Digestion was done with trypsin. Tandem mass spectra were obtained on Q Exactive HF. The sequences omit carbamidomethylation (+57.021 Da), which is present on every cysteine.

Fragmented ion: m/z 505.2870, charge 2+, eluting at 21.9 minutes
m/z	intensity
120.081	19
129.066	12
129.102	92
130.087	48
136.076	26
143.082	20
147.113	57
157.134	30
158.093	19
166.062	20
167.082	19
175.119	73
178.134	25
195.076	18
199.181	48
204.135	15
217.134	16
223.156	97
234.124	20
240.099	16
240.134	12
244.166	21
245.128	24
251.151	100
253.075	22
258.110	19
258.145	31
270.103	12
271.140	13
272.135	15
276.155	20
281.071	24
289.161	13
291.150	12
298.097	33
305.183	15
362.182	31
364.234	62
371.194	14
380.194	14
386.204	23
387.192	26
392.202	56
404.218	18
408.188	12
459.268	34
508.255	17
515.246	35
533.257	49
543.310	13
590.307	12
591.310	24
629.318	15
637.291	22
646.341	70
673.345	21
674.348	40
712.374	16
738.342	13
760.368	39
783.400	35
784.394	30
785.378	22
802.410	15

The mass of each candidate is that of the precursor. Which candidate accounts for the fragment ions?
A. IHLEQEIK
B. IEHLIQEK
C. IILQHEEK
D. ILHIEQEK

The answer is D, ILHIEQEK. Count of matched b and y ions: 4 for A, 4 for B, 4 for C and 8 for D.

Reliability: near certain
Matched peaks:
mz,ion
129.102,y1-18
130.087,y1-17
147.113,y1
199.181,a2
258.145,y2-18
276.155,y2
362.182,internal-HIE-18
364.234,b3
371.194,internal-IEQ
380.194,internal-HIE
386.204,y3-18
387.192,y3-17
392.202,y6(2+)
404.218,y3
508.255,internal-HIEQ
515.246,y4-18
533.257,y4
629.318,y5-17
646.341,y5
783.400,y6